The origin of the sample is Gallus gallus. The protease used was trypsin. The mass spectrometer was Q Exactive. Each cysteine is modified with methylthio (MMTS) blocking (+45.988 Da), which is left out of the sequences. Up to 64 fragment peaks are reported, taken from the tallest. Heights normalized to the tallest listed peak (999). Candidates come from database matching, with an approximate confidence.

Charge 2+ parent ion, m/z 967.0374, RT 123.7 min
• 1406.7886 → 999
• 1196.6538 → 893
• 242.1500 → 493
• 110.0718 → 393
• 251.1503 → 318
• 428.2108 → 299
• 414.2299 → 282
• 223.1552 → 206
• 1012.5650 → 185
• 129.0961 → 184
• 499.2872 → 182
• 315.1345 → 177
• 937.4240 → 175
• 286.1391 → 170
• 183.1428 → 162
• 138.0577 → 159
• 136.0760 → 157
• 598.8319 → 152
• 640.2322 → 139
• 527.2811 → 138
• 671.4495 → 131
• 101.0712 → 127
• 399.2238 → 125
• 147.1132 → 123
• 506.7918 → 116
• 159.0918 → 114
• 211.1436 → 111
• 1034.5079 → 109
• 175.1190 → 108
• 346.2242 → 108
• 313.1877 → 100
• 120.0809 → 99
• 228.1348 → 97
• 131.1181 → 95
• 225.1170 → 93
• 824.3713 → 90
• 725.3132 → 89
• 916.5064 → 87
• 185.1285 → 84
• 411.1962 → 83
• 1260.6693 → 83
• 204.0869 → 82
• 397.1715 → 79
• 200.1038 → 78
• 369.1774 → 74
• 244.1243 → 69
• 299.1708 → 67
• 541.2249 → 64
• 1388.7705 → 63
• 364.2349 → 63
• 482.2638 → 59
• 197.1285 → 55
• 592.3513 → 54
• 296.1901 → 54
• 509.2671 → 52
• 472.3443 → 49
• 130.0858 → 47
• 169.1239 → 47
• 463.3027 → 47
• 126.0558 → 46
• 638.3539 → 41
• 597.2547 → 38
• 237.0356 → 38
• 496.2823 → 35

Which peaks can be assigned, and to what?
  1406.7886 y13
  1196.6538 y11
  242.1500 b2
  428.2108 b4
  1012.5650 y9
  499.2872 a5
  286.1391 internal-ADV
  598.8319 y11(2+)
  527.2811 b5
  671.4495 y6
  101.0712 Imm-Q
  147.1132 y1
  506.7918 y9(2+)
  211.1436 internal-PI
  313.1877 b3
  228.1348 internal-QV
  200.1038 internal-QA
  299.1708 internal-AQV
  541.2249 internal-PEDAQ
  1388.7705 y13-18
  197.1285 internal-VP
  509.2671 b5-18
  472.3443 y4
  130.0858 y1-17
  597.2547 internal-PSPEDA

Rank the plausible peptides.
{"LQADVPIPSPEDAQVLIK": "almost certain, 99%"}

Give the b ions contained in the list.
b2, b3, b4 and b5.

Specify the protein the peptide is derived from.
Quinone oxidoreductase (RCJMB04_33h20, Q5ZHT3), residues 26 to 43; number of other genes with the same peptide: 1.

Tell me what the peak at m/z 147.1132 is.
That's y1 at m/z 147.1132, in other words the last residue (K), charge 1+.

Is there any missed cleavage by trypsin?
None were missed.